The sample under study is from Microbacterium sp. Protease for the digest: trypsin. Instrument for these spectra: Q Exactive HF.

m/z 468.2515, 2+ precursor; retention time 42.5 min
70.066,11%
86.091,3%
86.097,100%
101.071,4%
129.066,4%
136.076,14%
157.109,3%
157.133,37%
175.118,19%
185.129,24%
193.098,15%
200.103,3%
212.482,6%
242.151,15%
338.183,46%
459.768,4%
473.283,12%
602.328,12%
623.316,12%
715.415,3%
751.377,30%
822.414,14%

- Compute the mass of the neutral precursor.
  The m/z less the proton mass (1.00728), all multiplied by 2, is 934.488 Da.

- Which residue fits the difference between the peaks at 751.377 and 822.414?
  A residue mass of 71.037, that of alanine (A), matches the observed gap of 71.037.

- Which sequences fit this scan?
  LAGAGLDYR, confident

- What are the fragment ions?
  - y1, 175.12
- y2, 338.18
- y5, 623.32
- y7, 751.38
- y8, 822.41
- b2, 185.13
- b3, 242.15
- y1-H2O, 157.11
- a2, 157.13
- int AG-CO, 101.07
- int AG, 129.07
- int AGA, 200.10
- L/I immonium, 86.10
- Y immonium, 136.08

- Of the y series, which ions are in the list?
  y1, y2, y5, y7 and y8.

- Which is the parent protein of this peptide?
  GNAT family N-acetyltransferase (NMQ05_11190, A0ACD4B2B8, Microbacterium maritypicum), residues 19 to 27 (shared; other genes: 3).